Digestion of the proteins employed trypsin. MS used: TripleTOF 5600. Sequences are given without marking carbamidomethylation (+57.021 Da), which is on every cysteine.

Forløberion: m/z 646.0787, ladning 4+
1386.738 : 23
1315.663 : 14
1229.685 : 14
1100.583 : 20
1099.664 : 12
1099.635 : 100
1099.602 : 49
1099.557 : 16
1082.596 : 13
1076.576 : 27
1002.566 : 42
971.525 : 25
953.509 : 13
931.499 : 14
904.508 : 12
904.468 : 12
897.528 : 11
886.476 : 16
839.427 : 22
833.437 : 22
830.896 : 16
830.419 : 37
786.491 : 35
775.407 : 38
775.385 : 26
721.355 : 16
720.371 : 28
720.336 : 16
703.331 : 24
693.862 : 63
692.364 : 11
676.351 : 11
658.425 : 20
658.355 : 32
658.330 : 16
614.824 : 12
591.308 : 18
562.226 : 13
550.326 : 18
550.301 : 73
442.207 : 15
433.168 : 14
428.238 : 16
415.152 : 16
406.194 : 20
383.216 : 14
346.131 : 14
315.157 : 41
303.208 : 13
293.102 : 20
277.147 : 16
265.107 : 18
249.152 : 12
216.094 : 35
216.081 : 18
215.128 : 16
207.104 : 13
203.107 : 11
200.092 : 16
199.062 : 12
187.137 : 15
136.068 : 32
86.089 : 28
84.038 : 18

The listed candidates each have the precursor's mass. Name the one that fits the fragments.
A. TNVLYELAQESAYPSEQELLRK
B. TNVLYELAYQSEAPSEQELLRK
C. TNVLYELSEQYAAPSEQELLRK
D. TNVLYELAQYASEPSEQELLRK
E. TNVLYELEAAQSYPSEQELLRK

(D)

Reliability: 0.99
Matched peaks:
ion	m/z
b2	216.094
y2	303.208
internal LYE	406.194
y9++	550.301
b5	591.308
y10++	614.824
y11++	658.355
y5	658.425
y12++	693.862
b6-NH3	703.331
y13++	775.407
y6	786.491
y14-H2O++	830.419
y14-NH3++	830.896
b7	833.437
y14++	839.427
b8-H2O	886.476
y7-H2O	897.528
b8	904.468
y16++	931.499
y8	1002.566
y9-NH3	1082.596
y9	1099.602
y11	1315.663
y12	1386.738